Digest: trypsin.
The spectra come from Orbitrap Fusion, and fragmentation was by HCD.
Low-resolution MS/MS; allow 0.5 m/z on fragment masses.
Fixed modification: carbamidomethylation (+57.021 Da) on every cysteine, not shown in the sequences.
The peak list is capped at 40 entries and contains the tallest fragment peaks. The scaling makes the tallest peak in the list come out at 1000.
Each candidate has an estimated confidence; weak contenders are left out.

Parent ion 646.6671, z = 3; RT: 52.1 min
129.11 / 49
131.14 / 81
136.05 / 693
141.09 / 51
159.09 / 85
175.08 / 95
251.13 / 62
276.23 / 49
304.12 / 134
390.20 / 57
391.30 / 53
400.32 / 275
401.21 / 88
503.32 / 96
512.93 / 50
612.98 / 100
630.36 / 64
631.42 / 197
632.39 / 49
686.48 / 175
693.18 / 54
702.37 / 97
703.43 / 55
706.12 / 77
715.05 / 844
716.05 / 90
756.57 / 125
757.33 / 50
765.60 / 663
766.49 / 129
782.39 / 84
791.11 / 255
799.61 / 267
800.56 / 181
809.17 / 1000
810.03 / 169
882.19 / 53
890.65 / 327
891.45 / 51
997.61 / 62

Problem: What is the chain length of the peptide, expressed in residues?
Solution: Residue count: 18.

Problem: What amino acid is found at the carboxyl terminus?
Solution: R = arginine.

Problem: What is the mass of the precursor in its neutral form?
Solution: Mass (neutral) 1936.979 Da, computed as (m/z − 1.00728) × 3.

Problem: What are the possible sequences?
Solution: GTYSTGFRAPTPAQLNTR (confident)

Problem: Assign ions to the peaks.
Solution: y1 at 175.08, y2 at 276.23, y3 at 390.20, y4 at 503.32, y5 at 631.42, y6 at 702.37, y7 2+ at 400.32, y9 at 997.61, y11 2+ at 612.98, y12 2+ at 686.48, y13 2+ at 715.05, y14 2+ at 765.60, y15 2+ at 809.17, y16 2+ at 890.65, b2 at 159.09, y7-NH3 at 782.39, y13-H2O 2+ at 706.12, y14-H2O 2+ at 756.57, b2-H2O at 141.09, b3-H2O at 304.12, a2 at 131.14, imm Y at 136.05, y5 M+1 at 632.39, y6 M+1 at 703.43

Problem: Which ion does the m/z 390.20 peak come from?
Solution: m/z 390.20, ion y3, the last 3 residues (NTR), charge 1+.